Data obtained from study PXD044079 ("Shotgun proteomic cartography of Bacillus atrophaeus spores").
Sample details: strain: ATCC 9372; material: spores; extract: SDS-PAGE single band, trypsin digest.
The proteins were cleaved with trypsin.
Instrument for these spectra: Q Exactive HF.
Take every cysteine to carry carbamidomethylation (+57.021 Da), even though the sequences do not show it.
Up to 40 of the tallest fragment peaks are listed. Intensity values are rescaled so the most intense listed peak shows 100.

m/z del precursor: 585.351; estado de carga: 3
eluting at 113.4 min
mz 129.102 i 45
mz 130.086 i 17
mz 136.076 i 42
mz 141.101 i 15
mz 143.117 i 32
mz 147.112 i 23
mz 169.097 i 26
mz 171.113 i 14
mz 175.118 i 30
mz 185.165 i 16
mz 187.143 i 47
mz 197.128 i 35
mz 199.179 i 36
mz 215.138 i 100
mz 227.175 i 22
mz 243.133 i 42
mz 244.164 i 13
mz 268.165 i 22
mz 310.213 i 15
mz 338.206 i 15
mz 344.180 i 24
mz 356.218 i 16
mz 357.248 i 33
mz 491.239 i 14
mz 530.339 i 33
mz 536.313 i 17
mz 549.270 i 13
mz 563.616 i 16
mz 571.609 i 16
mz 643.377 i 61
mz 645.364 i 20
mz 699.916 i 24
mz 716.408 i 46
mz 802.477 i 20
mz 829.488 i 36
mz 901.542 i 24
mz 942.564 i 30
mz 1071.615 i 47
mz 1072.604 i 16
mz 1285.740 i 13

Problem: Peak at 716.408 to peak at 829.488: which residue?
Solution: The residue matching the gap of 113.080 is leucine or isoleucine (L/I), residue mass 113.084.

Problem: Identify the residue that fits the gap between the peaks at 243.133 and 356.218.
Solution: A gap of 113.085 fits leucine or isoleucine (L/I), residue mass 113.084.

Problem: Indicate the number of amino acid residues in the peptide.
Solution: A total of 15 residues.

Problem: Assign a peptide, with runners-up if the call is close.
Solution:
1. EILITIELLADNRLK, probability 0.99

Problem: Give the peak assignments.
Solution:
ion	m/z
a2	215.14
y11++	643.38
y9	1071.62
y6	716.41
y1-H2O	129.10
b2	243.13
int(IL-CO)	199.18
y7	829.49
y4	530.34
y8	942.56
int(TIE)	344.18
y12++	699.92
y1	147.11
int(IL)	227.18
y5	645.36
y1-NH3	130.09
y9++	536.31
b3	356.22
b3-H2O	338.21
y11	1285.74

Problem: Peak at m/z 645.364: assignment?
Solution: m/z 645.364 is due to y5, that is, the last 5 residues (DNRLK), charge 1+.

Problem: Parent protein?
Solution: Pit accessory protein (BATR1942_04100, A0ABM5LV50), residues 122 to 136.

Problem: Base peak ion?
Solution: At m/z 215.138: a2, corresponding to the first 2 residues (EI), charge 1+, minus CO.

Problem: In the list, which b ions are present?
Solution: b2 and b3.